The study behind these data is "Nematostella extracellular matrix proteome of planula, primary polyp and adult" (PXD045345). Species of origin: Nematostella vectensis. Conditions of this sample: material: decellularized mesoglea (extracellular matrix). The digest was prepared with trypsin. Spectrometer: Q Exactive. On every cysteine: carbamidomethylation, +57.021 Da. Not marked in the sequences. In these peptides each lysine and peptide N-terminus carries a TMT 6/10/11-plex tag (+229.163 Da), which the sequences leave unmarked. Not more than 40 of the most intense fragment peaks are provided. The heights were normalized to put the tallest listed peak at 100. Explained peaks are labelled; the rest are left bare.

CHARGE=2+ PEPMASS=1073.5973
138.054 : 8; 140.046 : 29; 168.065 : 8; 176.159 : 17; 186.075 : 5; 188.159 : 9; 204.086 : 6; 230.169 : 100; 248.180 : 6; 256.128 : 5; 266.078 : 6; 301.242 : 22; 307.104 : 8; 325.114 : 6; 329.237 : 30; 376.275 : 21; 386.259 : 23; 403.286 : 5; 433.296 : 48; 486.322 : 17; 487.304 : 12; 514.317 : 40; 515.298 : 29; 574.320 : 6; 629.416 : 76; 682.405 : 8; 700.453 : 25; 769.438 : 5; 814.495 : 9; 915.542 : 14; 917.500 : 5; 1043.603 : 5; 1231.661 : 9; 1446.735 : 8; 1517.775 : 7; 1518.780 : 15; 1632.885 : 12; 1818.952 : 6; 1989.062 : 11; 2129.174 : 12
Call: unidentified